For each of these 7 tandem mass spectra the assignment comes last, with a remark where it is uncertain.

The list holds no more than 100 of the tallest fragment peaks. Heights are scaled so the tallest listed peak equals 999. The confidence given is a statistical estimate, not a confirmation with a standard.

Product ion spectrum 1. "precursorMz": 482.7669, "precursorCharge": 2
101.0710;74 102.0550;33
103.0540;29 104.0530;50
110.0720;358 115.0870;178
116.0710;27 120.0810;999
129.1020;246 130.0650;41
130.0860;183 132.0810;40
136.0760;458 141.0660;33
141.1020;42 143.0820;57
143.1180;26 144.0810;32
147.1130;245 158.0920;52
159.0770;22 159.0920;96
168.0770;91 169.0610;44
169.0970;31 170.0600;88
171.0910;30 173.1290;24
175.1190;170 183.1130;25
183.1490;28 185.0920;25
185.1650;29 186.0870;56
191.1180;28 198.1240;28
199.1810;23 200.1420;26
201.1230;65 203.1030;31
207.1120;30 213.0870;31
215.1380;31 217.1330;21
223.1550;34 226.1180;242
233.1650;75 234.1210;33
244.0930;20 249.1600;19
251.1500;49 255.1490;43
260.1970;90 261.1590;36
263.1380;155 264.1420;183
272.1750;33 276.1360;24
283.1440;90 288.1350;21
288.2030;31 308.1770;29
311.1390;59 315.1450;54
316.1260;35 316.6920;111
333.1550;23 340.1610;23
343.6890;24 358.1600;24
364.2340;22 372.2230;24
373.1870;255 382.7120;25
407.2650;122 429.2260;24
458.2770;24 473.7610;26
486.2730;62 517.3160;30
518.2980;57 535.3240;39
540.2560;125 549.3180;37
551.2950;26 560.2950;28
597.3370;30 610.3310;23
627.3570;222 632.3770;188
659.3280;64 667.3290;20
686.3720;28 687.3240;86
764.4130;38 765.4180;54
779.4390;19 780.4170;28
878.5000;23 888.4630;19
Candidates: {"QGFPQFIK": "99%"}
Identified fragments:
- a1, 101.0710
- F immonium, 120.0810
- y1-H2O, 129.1020
- y1-NH3, 130.0860
- y1, 147.1130
- a2, 158.0920
- b2-H2O, 168.0770
- b2-NH3, 169.0610
- b2, 186.0870
- y2, 260.1970
- y5-NH3(2+), 308.1770
- b3-H2O, 315.1450
- b3-NH3, 316.1260
- y5(2+), 316.6920
- b3, 333.1550
- int(FPQ), 373.1870
- y3, 407.2650
- precursor-H2O(2+), 473.7610
- int(PQFI), 486.2730
- y4-H2O, 517.3160
- y4-NH3, 518.2980
- y4, 535.3240
- b5-H2O, 540.2560
- y5, 632.3770
- b6-H2O, 687.3240
- y6, 779.4390

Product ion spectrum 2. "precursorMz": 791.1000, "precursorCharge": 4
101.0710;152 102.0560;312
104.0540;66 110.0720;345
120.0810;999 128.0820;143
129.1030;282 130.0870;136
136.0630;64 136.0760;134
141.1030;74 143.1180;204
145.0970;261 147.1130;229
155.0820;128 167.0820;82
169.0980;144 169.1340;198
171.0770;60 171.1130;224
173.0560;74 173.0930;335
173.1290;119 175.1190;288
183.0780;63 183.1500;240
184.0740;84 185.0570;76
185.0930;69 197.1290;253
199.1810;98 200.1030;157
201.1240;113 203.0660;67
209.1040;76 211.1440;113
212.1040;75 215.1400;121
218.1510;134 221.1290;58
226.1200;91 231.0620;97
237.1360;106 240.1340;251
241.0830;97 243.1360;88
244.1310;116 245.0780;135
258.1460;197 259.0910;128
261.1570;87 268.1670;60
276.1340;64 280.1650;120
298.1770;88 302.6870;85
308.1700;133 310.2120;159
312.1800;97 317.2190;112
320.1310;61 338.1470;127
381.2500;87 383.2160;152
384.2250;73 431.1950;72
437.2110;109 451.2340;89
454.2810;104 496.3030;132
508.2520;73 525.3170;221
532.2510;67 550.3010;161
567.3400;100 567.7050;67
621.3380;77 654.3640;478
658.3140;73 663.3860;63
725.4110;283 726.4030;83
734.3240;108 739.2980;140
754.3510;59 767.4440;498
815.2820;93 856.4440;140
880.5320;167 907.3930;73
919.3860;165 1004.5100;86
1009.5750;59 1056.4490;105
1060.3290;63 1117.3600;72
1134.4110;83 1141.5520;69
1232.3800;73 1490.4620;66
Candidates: {"TAAQFSVS[Phospho]PSTFQS[Phospho]PISSSSFMASALAHR at M+1": "30%", "TAAQFS[Phospho]VSPSTFQS[Phospho]PISSSSFMASALAHR at M+1": "10%", "TAAQFS[Phospho]VS[Phospho]PSTFQSPISSSSFMASALAHR at M+1": "5%"}
Identified fragments under the best match:
- Q immonium, 101.0710
- M immonium, 104.0540
- H immonium, 110.0720
- F immonium, 120.0810
- a2, 145.0970
- b2-H2O, 155.0820
- b2, 173.0930
- y1, 175.1190
- b3-H2O, 226.1200
- b3, 244.1310
- int(PIS-H2O), 280.1650
- int(PIS), 298.1770
- y2, 312.1800
- y3, 383.2160
- y4, 496.3030
- y5, 567.3400
- y7, 725.4110
- y8, 856.4440
- b10, 1056.4490

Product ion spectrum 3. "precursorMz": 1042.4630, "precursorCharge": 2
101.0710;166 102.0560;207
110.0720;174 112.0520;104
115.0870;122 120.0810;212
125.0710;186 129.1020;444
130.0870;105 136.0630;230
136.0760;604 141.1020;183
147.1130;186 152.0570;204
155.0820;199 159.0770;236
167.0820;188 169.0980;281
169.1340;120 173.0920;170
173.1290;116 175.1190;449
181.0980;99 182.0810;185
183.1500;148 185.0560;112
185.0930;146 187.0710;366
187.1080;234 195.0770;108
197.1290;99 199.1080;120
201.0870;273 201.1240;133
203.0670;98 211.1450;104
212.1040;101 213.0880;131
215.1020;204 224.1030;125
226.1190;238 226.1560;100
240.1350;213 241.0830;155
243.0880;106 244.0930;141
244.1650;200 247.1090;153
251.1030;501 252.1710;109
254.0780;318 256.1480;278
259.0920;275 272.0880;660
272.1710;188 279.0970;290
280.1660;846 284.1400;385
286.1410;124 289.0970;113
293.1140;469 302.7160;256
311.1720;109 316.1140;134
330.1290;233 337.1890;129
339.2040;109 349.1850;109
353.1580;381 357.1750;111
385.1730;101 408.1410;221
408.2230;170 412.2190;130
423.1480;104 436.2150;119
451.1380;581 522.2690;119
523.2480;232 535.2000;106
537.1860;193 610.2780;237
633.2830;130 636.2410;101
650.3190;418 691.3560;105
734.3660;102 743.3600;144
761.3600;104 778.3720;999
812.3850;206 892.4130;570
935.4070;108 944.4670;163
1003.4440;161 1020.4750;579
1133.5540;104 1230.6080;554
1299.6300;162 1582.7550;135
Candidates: {"DSSIPWS[Phospho]PIQNPASSSSSR at M+1": "99%"}
Identified fragments:
- Q immonium, 101.0710
- y1, 175.1190
- b2-H2O, 185.0560
- b2, 203.0670
- b3-H2O, 272.0880
- int(PIQ), 339.2040
- y3, 349.1850
- b4-H2O, 385.1730
- y4, 436.2150
- int(PWS[Phospho]), 451.1380
- y5, 523.2480
- y6, 610.2780
- y13-H3PO4(2+), 650.3190
- y14-H3PO4(2+), 743.3600
- y8, 778.3720
- y9, 892.4130
- y10-NH3, 1003.4440
- y10, 1020.4750
- y11, 1133.5540
- y12, 1230.6080
- y13-H3PO4, 1299.6300
- y15-H3PO4, 1582.7550

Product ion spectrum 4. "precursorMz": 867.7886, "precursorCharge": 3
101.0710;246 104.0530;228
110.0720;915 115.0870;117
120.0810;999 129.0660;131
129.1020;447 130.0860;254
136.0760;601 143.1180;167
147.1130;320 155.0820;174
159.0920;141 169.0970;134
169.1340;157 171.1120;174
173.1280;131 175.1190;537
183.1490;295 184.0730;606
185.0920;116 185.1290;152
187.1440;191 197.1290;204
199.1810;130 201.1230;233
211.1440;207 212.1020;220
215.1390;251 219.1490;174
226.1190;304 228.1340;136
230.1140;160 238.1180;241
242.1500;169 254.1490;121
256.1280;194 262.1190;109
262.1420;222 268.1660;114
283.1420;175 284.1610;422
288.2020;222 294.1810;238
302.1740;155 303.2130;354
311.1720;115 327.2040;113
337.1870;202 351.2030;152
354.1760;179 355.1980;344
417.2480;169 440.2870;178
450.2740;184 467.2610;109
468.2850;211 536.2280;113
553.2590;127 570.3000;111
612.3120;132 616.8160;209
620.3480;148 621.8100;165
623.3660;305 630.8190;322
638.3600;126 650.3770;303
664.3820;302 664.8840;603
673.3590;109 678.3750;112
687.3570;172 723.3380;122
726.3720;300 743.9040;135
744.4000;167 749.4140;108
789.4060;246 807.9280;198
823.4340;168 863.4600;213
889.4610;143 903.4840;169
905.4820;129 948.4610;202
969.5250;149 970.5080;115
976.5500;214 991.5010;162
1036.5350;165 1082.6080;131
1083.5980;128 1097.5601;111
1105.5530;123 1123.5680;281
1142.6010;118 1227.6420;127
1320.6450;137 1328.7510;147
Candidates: {"RLPQQPGQMSHILQYFGMLLDK at M+1": "99%"}
Identified fragments:
- Q immonium, 101.0710
- M immonium, 104.0530
- H immonium, 110.0720
- F immonium, 120.0810
- y1-H2O, 129.1020
- y1-NH3, 130.0860
- Y immonium, 136.0760
- y1, 147.1130
- b3-H2O(2+), 175.1190
- y2, 262.1420
- int(QPG), 283.1420
- int(PQQ), 354.1760
- int(LPQQ), 467.2610
- b11-H2O(2+), 621.8100
- b5, 623.3660
- b11(2+), 630.8190
- b12(2+), 687.3570
- b13(2+), 743.9040
- b13(2+)+i, 744.4000
- b14(2+), 807.9280
- y7, 823.4340
- b15(2+), 889.4610
- b8, 905.4820
- b17(2+), 991.5010
- b9, 1036.5350
- b10-H2O, 1105.5530
- b10, 1123.5680
- y10, 1227.6420

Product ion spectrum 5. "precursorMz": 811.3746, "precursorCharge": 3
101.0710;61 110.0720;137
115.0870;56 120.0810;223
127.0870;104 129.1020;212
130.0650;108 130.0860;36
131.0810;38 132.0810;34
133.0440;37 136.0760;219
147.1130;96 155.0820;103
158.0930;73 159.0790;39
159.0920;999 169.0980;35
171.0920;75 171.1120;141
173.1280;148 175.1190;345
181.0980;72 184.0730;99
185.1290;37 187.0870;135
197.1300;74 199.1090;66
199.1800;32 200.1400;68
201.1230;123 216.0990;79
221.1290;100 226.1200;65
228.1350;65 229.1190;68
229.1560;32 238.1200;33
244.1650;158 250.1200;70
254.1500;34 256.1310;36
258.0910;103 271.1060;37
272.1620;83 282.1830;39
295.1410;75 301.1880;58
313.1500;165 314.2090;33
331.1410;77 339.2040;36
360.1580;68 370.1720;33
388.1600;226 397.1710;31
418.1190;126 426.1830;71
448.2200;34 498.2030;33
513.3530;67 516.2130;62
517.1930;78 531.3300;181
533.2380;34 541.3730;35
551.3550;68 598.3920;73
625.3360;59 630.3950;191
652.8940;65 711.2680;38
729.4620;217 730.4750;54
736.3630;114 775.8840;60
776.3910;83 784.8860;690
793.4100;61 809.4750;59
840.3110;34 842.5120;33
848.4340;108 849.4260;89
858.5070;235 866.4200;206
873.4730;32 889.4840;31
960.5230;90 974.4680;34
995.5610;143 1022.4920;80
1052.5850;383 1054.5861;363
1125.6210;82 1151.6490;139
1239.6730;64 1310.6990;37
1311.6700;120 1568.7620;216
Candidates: {"SGWGPTNYPC[Carbamidomethyl]C[Carbamidomethyl]VGHEVVGTVVR at M+1": "50%", "SGWGPTN[Deamidated]YPC[Carbamidomethyl]C[Carbamidomethyl]VGHEVVGTVVR": "50%"}
Identified fragments under the best match:
- H immonium, 110.0720
- int(GP-CO), 127.0870
- C(cam) immonium, 133.0440
- Y immonium, 136.0760
- int(GP), 155.0820
- y1-NH3, 158.0930
- W immonium, 159.0920
- int(PT-CO), 171.1120
- int(TV-CO), 173.1280
- y1, 175.1190
- int(PT-H2O), 181.0980
- int(PT), 199.1090
- int(TV), 201.1230
- int(TN), 216.0990
- int(EV), 229.1190
- int(GPT-H2O), 238.1200
- int(GPT), 256.1310
- int(PC[Carbamidomethyl]), 258.0910
- int(PTN-H2O), 295.1410
- int(PTN), 313.1500
- b3, 331.1410
- int(GPTN), 370.1720
- b4, 388.1600
- int(PC[Carbamidomethyl]C[Carbamidomethyl]), 418.1190
- int(PC[Carbamidomethyl]C[Carbamidomethyl]V), 517.1930
- y5, 531.3300
- y6, 630.3950
- int(PC[Carbamidomethyl]C[Carbamidomethyl]VGH), 711.2680
- y7, 729.4620
- y13(2+), 736.3630
- y14-H2O(2+), 775.8840
- y14-H2O(2+)+i, 776.3910
- y14(2+), 784.8860
- y8, 858.5070
- y15(2+), 866.4200
- y9, 995.5610
- y18(2+), 1022.4920
- y10, 1052.5850
- y11, 1151.6490
- y12, 1311.6700
- y14, 1568.7620

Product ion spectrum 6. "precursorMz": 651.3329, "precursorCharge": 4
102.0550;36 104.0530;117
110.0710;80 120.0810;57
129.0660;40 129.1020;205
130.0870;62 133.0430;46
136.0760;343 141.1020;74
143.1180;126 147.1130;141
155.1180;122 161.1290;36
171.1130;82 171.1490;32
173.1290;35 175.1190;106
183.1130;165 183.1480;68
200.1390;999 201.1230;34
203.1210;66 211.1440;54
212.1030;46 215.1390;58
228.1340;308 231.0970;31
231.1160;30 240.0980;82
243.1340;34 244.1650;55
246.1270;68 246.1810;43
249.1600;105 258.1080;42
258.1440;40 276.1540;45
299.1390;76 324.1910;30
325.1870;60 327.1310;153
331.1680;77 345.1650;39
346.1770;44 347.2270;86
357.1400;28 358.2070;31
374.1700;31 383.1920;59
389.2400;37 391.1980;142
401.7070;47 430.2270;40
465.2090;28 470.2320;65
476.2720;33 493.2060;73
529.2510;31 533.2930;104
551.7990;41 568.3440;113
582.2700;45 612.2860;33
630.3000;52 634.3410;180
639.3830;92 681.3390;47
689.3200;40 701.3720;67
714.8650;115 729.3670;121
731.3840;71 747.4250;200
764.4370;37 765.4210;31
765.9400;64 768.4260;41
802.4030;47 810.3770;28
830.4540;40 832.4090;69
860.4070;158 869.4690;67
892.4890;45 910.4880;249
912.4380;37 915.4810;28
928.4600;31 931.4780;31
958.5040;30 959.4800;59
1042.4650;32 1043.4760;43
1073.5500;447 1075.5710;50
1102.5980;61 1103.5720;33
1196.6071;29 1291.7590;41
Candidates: {"GRWETVMVVDPNDPTHQHLIEK at M+1": "99%"}
Identified fragments:
- E immonium, 102.0550
- M immonium, 104.0530
- H immonium, 110.0710
- y1-H2O, 129.1020
- y1-NH3, 130.0870
- y1, 147.1130
- y2-H2O, 258.1440
- y2, 276.1540
- y3, 389.2400
- b4, 529.2510
- y9(2+), 551.7990
- b16(3+), 612.2860
- b5, 630.3000
- y5, 639.3830
- a6, 701.3720
- y12(2+), 714.8650
- b6, 729.3670
- a7, 832.4090
- b7, 860.4070
- y16-NH3(2+), 928.4600
- a8, 931.4780
- b8, 959.4800
- y9, 1102.5980

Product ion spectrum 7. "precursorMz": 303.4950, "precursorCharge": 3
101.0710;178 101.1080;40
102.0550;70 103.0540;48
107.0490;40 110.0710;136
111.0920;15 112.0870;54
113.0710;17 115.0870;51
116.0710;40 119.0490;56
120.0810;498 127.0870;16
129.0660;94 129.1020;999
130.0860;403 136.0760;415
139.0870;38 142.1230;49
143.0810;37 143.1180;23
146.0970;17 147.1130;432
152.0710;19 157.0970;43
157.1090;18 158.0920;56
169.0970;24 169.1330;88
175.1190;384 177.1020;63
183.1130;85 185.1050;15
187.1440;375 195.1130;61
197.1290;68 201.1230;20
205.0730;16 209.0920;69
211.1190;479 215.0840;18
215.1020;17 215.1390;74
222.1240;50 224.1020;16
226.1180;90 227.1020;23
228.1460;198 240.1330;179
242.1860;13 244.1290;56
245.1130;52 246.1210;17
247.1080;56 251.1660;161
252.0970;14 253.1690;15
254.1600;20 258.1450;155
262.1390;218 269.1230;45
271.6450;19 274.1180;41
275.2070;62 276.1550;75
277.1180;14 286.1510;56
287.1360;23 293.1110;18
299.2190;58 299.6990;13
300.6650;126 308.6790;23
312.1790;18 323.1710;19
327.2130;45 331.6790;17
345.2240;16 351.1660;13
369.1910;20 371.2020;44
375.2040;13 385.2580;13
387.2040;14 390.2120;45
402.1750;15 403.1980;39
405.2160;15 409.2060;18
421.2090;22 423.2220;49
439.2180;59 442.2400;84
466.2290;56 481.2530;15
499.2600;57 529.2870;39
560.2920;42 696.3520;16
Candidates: {"ARVDGFDK at M+1": "99%"}
Identified fragments:
- K immonium, 101.1080
- R-NH3 immonium, 112.0870
- F immonium, 120.0810
- y1-H2O, 129.1020
- y1-NH3, 130.0860
- y1, 147.1130
- b2-NH3, 211.1190
- b2, 228.1460
- y2-H2O, 244.1290
- y2-NH3, 245.1130
- y2, 262.1390
- a3, 299.2190
- b3, 327.2130
- int(RVD), 371.2020
- y3, 409.2060
- b4, 442.2400
- y4, 466.2290
- b5-H2O, 481.2530
- b5, 499.2600

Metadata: Source species: Neurospora crassa. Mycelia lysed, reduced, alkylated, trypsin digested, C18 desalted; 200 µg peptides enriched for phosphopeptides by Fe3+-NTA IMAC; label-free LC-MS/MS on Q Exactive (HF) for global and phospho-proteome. Protein cleavage by trypsin.